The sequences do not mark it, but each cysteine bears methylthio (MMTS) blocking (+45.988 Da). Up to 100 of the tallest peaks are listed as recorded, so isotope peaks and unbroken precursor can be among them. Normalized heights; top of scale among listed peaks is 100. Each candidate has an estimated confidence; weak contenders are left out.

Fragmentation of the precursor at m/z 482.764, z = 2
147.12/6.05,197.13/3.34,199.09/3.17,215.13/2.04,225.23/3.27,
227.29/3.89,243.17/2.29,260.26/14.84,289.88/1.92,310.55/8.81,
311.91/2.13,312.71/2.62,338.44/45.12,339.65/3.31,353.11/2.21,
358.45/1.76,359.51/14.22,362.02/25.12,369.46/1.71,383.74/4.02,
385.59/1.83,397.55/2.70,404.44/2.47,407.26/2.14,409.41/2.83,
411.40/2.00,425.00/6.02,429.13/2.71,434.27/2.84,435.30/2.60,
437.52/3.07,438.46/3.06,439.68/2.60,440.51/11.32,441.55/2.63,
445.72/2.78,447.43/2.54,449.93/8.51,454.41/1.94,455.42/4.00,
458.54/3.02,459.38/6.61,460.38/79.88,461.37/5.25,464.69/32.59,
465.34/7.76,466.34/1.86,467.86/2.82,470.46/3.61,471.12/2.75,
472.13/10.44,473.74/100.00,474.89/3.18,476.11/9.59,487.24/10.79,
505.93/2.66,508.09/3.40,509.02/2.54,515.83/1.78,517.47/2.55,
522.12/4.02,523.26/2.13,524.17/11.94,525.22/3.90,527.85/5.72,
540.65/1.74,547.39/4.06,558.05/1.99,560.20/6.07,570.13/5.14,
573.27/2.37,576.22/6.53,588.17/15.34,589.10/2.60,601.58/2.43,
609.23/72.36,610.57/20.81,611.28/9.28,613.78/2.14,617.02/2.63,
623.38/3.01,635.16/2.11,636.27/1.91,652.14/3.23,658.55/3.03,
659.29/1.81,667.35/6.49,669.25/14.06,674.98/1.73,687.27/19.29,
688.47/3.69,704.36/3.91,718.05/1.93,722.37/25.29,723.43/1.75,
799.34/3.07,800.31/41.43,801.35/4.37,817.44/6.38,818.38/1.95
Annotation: 147.12 y1, 215.13 a2, 225.23 b2-H2O, 260.26 y2, 338.44 b3-H2O, 359.51 y3, 362.02 y6++, 460.38 y4, 461.37 y4 isotope, 473.74 parent-H2O++, 487.24 b4-H2O, 588.17 b5-H2O, 589.10 b5-H2O isotope, 609.23 y5, 687.27 b6-H2O, 722.37 y6, 723.43 y6 isotope
Shortlist:
  ELLCTVLK | 0.99
Modified residues: only the fixed ones
Formula: C42H77N9O12S2
Share of listed intensity explained: 52%
Bond coverage: 6 of 7
Taxon: Bemisia tabaci
Precursor neutral mass: 963.513 Da

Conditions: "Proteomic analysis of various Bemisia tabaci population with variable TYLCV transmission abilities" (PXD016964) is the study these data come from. Taxon: Bemisia tabaci. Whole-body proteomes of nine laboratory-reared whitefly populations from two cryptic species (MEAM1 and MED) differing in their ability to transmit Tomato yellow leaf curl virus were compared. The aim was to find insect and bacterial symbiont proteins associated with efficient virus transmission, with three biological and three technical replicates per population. Sample details: material: whole adult insects; medium: cotton seedlings. The digest was prepared with trypsin. The data come from LTQ Orbitrap Velos. Low-resolution MS/MS; allow 0.5 m/z on fragment masses.